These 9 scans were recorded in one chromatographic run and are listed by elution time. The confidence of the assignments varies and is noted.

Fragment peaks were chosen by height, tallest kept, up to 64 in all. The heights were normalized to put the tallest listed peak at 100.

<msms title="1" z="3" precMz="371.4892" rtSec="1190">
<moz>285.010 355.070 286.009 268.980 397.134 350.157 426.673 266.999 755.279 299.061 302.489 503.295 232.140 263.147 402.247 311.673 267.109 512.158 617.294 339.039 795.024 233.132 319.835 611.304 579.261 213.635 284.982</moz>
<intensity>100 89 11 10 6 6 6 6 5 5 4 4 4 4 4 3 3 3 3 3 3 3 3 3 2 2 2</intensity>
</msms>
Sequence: M[Oxidation]LPDKDC[Cysteinyl]R (prob. 40%)
Peaks accounted for:
233.132 a2
350.157 b6-NH3 2+
397.134 y2
426.673 y6 2+
512.158 y3
755.279 y5

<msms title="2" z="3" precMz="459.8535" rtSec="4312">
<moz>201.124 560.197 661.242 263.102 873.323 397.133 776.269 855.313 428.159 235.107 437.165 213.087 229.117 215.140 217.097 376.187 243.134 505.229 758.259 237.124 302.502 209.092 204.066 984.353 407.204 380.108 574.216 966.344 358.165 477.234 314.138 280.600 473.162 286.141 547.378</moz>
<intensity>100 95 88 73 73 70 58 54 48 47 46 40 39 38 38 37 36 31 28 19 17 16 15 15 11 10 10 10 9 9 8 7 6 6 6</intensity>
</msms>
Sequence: FDLEPDTYC[Cysteinyl]R (prob. 90%)
Monoisotopic mass: 1376.5377 Da | Organism: Homo sapiens
Peaks accounted for:
201.124 int DL-CO
213.087 int PD
215.140 int LE-CO
229.117 int DL
235.107 a2
243.134 int LE
263.102 b2
280.600 y3 2+
376.187 b3
380.108 y2-NH3
397.133 y2
428.159 y6-H2O 2+
437.165 y6 2+
477.234 a4
505.229 b4
560.197 y3
661.242 y4
758.259 y5-H2O
776.269 y5
855.313 y6-H2O
873.323 y6
984.353 y7-H2O

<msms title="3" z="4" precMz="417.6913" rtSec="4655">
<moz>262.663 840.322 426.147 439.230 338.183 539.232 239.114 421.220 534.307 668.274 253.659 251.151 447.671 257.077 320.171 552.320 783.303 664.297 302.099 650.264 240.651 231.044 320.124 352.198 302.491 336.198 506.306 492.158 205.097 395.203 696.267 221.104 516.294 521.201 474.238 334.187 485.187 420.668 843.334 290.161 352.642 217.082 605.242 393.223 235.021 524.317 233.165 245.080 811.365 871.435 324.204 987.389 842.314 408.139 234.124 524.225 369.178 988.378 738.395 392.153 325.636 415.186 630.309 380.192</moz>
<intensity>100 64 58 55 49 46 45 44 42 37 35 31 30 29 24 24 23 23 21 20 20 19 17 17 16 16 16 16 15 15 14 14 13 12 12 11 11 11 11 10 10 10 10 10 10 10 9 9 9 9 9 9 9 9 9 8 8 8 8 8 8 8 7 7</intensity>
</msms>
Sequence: SLHTLFGDELC[Glutathione]K (prob. 85%)
Monoisotopic mass: 1666.7331 Da | Organism: Bos taurus
Peaks accounted for:
302.099 int GDE
320.124 int FGD
320.171 b3-H2O
334.187 int LHT-H2O
338.183 b3
352.198 int LHT
415.186 int GDEL
421.220 b4-H2O
439.230 b4
447.671 y5-H2O 2+
485.187 y6 2+
524.317 a5
534.307 b5-H2O
552.320 b5
650.264 y3-H2O
668.274 y3
738.395 b7-H2O
871.435 b8

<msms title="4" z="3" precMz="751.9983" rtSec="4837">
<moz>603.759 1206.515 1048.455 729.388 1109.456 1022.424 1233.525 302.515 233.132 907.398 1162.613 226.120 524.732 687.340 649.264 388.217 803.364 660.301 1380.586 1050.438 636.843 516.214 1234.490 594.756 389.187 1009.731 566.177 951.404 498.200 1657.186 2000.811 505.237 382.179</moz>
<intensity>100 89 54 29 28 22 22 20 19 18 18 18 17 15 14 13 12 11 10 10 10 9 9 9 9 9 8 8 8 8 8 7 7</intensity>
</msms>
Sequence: M[Oxidation]IQMEPQFGGAPC[Cysteinyl]PETVQR (prob. 35%)
Peaks accounted for:
226.120 int PQ
233.132 a2
389.187 b3
516.214 y8-NH3 2+
524.732 y8 2+
649.264 b5
729.388 y6
803.364 y14 2+
951.404 y7
1048.455 y8
1206.515 b11
1233.525 y11
1380.586 y12

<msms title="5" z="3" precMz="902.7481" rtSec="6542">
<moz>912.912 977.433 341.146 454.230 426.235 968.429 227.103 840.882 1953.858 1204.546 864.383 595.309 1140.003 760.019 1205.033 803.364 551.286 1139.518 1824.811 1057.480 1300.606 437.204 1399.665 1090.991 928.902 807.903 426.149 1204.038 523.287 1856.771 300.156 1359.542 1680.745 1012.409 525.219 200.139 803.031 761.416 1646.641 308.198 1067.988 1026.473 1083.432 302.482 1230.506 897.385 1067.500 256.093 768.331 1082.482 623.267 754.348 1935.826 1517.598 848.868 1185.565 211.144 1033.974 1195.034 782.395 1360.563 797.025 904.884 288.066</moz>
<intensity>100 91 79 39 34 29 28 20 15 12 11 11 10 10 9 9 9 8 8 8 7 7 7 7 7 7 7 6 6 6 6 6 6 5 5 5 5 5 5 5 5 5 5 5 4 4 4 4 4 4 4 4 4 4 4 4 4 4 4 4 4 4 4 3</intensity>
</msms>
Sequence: DAIPENLPPLTADFAEDKDVC[Glutathione]K (prob. 40%)
Peaks accounted for:
300.156 b3
308.198 int LPP
341.146 int PEN
454.230 int IPEN
595.309 int PPLTAD
623.267 b6-NH3
803.031 y19 3+
803.364 y19 3+ isotope
897.385 y5
928.902 y14 2+
968.429 y15-H2O 2+
977.433 y15 2+
1012.409 y6
1033.974 y16 2+
1067.500 b20-H2O 2+
1082.482 y17-NH3 2+
1090.991 y17 2+
1195.034 y19-H2O 2+
1204.038 y19 2+
1204.546 y19 2+ isotope
1359.542 y9
1646.641 y12
1856.771 y14
1935.826 y15-H2O
1953.858 y15

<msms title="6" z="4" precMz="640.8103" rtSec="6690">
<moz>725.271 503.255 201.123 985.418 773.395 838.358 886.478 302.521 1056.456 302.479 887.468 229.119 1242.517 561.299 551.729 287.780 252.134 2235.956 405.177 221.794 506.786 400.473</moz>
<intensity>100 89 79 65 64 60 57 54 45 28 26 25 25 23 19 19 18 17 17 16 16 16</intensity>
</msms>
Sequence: EVGTPHGIILDSVDAAFIC[Cysteinyl]PGSSR (prob. 40%)
Peaks accounted for:
201.123 a2
229.119 b2
252.134 y5 2+
405.177 int DAAF
503.255 y5
725.271 y6
773.395 b8-H2O
838.358 y7
886.478 b9-H2O
985.418 y8
1056.456 y9
1242.517 y11

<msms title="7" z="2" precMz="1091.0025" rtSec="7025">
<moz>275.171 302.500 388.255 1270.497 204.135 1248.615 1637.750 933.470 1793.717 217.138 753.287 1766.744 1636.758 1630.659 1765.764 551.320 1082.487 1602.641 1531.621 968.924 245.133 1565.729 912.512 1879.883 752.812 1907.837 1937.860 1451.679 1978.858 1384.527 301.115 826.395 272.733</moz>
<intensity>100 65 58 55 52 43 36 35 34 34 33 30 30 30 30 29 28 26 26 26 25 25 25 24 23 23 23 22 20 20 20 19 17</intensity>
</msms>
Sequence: IMNGEADAMSLDGGFVYIAGK plus a sodium ion in place of a proton (+21.982 Da), site not determined (prob. 90%)
Organism: Homo sapiens
Peaks accounted for:
204.135 y2
217.138 a2
245.133 b2
275.171 y3
301.115 int NGE
388.255 y4
551.320 y5
753.287 b7
968.924 y19 2+
1082.487 parent-NH3 2+
1270.497 b12
1384.527 b14
1531.621 b15
1565.729 y15
1630.659 b16
1636.758 y16
1637.750 y16 isotope
1793.717 b17

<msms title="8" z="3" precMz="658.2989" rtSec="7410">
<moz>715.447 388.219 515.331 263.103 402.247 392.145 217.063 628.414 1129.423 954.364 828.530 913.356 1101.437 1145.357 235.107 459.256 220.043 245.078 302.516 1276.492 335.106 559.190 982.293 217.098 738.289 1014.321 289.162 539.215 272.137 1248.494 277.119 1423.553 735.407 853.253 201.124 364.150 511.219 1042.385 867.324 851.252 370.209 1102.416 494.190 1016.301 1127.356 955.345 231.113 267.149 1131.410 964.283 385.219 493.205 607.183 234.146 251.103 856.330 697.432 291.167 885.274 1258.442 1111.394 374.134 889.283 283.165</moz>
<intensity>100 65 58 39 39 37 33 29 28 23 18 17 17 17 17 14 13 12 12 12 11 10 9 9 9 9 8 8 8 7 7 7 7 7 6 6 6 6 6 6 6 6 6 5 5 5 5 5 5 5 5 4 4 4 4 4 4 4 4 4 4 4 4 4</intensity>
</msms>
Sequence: MPC[Glutathione]TEDYLSLILNR (prob. 80%)
Peaks accounted for:
272.137 y2-NH3
289.162 y2
385.219 y3-NH3
402.247 y3
515.331 y4
607.183 int PC[Glutathione]T
628.414 y5
697.432 y6-H2O
715.447 y6
828.530 y7
851.252 int PC[Glutathione]TED
964.283 b6-H2O
982.293 b6
1014.321 int PC[Glutathione]TEDY
1127.356 b7-H2O
1145.357 b7
1258.442 b8

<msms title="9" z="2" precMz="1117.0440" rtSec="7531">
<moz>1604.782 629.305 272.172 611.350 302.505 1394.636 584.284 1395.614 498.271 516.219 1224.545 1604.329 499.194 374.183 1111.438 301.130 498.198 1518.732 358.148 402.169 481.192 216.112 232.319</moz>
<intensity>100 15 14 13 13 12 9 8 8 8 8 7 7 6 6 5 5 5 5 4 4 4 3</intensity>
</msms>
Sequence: SAGWNIPIGLLYC[Cysteinyl]DLPEPR (prob. 85%)
Monoisotopic mass: 2232.0707 Da | Organism: Homo sapiens
Peaks accounted for:
272.172 y2
301.130 int WN
358.148 int GWN
374.183 a4
402.169 b4
498.271 y4
499.194 b5-NH3
516.219 b5
611.350 y5
629.305 b6
1111.438 y8
1224.545 y9
1394.636 y11
1604.782 y13

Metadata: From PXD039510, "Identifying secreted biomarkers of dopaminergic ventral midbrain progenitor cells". organism=Homo sapiens. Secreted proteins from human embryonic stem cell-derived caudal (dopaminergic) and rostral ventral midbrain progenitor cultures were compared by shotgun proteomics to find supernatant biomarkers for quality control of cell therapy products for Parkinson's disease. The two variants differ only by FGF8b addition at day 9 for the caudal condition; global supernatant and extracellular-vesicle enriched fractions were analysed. Sample conditions: method: label-free LC-MS/MS, Q Exactive HF-X. The digesting enzyme was trypsin. Fragmentation was carried out by HCD.